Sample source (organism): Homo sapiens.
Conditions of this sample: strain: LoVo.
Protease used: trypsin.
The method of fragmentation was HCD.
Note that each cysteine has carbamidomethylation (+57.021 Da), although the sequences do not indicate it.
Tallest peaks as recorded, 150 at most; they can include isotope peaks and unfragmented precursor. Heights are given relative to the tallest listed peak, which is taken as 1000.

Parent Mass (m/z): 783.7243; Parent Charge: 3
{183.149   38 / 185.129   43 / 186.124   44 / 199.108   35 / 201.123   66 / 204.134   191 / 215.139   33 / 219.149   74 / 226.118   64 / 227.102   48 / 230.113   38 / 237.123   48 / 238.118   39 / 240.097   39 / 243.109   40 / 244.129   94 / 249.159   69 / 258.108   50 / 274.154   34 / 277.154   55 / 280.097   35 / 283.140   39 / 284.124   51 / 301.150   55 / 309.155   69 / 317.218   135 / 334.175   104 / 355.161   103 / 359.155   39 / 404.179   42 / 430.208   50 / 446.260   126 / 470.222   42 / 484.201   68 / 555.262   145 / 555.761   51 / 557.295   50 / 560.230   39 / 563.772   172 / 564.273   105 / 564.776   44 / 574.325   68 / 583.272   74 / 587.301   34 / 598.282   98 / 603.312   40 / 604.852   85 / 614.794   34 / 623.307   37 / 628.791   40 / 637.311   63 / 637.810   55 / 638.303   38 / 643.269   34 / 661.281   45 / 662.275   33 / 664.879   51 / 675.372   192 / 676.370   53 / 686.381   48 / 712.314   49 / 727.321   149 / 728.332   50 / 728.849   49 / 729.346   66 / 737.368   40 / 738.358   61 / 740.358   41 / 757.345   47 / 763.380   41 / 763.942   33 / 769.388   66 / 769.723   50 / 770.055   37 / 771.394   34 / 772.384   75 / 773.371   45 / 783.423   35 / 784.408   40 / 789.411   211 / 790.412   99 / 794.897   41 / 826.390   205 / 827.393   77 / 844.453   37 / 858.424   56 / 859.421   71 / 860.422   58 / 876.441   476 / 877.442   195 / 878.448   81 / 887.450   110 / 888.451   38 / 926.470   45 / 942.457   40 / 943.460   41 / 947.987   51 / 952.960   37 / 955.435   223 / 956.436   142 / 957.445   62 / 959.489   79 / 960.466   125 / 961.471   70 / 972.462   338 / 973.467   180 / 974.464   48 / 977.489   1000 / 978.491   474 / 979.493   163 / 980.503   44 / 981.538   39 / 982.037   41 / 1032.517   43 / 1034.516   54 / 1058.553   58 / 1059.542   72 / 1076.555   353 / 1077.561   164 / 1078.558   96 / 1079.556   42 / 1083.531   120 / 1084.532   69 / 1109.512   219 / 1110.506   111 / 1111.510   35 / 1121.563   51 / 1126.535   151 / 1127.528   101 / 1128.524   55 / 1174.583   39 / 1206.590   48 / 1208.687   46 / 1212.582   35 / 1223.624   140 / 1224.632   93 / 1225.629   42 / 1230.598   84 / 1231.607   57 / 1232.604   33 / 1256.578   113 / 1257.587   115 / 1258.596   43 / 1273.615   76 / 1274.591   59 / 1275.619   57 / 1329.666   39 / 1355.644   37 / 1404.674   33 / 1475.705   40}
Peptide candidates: {"KDPEQEVEK[Carbamyl]FVTSNTQELGK": "99%"}
Modified residues: carbamylation on K9
Molecular formula: C100H161N27O38
Calculated mass: 2348.1496 Da
Error: +0.6 ppm
Matched intensity: 68%
Stretches of unproven order: K1-D2, P3-E4, T15-Q16, G19-K20
Marked peaks: [(204.134, "y(2)"), (317.218, "y(3)"), (446.260, "y(4)"), (675.372, "y(6)"), (789.411, "y(7)"), (876.441, "y(8)"), (977.489, "y(9)"), (1076.555, "y(10)"), (1223.624, "y(11)"), (244.129, "b(2)"), (470.222, "b(4)"), (598.282, "b(5)"), (727.321, "b(6)"), (826.390, "b(7)"), (955.435, "b(8)"), (1126.535, "b(9)"), (563.772, "b(9)++"), (1273.615, "b(10)"), (637.311, "b(10)++"), (737.368, "b(12)++"), (186.124, "y(2)-H2O"), (557.295, "y(5)-NH3"), (771.394, "y(7)-H2O"), (772.384, "y(7)-NH3"), (858.424, "y(8)-H2O"), (859.421, "y(8)-NH3"), (430.208, "y(8)-NH3++"), (960.466, "y(9)-NH3"), (1058.553, "y(10)-H2O"), (1206.590, "y(11)-NH3"), (603.312, "y(11)-H2O++"), (226.118, "b(2)-H2O"), (227.102, "b(2)-NH3"), (355.161, "b(6)-H2O++"), (1109.512, "b(9)-NH3"), (555.262, "b(9)-NH3++"), (1256.578, "b(10)-NH3"), (628.791, "b(10)-NH3++"), (1355.644, "b(11)-NH3"), (728.849, "b(12)-NH3++"), (201.123, "internal-VT"), (230.113, "internal-TQ"), (240.097, "internal-EQ-H2O"), (258.108, "internal-EQ"), (283.140, "internal-EK[Carbamyl]-H2O"), (301.150, "internal-EK[Carbamyl]"), (359.155, "internal-TQE"), (404.179, "internal-TSNT"), (484.201, "internal-PEQE"), (583.272, "internal-PEQEV"), (712.314, "internal-PEQEVE"), (555.761, "b(9)-NH3++ iso1"), (564.273, "b(9)++ iso1"), (564.776, "b(9)++ iso2"), (637.810, "b(10)++ iso1"), (676.370, "y(6) iso1"), (729.346, "b(12)-NH3++ iso1"), (790.412, "y(7) iso1"), (827.393, "b(7) iso1"), (860.422, "y(8)-NH3 iso1"), (877.442, "y(8) iso1"), (878.448, "y(8) iso2"), (956.436, "b(8) iso1"), (957.445, "b(8) iso2"), (961.471, "y(9)-NH3 iso1"), (978.491, "y(9) iso1"), (979.493, "y(9) iso2"), (980.503, "y(9) iso3"), (1077.561, "y(10) iso1"), (1078.558, "y(10) iso2"), (1079.556, "y(10) iso3"), (1110.506, "b(9)-NH3 iso1"), (1111.510, "b(9)-NH3 iso2"), (1224.632, "y(11) iso1"), (1225.629, "y(11) iso2"), (1257.587, "b(10)-NH3 iso1"), (1258.596, "b(10)-NH3 iso2")]